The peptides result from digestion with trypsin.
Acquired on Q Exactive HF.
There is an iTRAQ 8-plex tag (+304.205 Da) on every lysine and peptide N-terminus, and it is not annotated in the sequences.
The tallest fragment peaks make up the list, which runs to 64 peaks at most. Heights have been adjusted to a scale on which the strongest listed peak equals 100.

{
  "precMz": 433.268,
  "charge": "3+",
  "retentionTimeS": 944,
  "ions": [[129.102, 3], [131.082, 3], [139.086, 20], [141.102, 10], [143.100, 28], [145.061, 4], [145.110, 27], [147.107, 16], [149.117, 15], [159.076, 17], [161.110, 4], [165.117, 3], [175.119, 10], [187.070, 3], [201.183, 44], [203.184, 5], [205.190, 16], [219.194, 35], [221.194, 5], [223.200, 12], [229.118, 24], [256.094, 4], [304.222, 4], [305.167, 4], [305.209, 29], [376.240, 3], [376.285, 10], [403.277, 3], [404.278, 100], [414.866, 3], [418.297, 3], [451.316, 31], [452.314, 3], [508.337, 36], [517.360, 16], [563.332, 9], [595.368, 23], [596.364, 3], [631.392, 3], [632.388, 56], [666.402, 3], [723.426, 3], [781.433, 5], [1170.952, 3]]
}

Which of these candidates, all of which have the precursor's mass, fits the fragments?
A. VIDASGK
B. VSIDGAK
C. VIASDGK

The answer is VIDASGK, option A. Counting the matched b and y ions gives 8 for A, 2 for B and 5 for C.

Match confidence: 0.99
Interpreted peaks:
y1 451.316
y2 508.337
y3 595.368
y4 666.402
y5 781.433
b1 404.278
b2 517.360
b3 632.388
a1 376.285
internal AS-CO 131.082
internal SG 145.061
internal AS 159.076
internal DA 187.070
internal ID 229.118
whole tag 305.209